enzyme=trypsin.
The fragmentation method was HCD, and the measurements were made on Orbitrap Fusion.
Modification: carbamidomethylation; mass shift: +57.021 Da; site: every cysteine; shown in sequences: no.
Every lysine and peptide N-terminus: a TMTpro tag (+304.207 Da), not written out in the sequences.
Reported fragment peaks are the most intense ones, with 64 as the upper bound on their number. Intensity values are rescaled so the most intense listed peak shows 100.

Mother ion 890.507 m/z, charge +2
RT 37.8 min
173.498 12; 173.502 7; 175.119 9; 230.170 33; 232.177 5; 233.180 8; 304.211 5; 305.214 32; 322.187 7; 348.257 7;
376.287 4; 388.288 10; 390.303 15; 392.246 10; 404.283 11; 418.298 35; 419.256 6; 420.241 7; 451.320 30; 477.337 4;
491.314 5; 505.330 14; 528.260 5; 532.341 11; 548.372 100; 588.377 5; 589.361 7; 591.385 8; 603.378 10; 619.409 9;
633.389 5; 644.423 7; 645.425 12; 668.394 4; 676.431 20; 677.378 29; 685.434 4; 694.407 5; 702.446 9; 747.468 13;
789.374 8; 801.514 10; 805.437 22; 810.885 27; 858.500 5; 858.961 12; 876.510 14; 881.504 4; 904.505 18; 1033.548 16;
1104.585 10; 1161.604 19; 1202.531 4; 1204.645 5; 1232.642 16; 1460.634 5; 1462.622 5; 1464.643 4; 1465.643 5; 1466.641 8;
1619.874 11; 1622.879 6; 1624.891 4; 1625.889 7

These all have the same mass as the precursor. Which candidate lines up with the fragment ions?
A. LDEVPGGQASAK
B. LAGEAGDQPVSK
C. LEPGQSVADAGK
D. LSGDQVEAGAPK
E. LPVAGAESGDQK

Choice D (LSGDQVEAGAPK). Matches (b and y ions) = 3 for A, 2 for B, 3 for C, 15 for D and 3 for E.

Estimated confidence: near certain, 99%
Peak identities: 305.21: whole tag, 390.30: a_1, 418.30: b_1, 451.32: y_1, 477.34: a_2, 505.33: b_2, 548.37: y_2, 619.41: y_3, 676.43: y_4, 677.38: b_4, 747.47: y_5, 805.44: b_5, 858.50: y_6-H2O, 876.51: y_6, 881.50: prec-H2O(2+), 904.51: b_6, 1033.55: b_7, 1104.59: b_8, 1161.60: b_9, 1204.65: a_10, 1232.64: b_10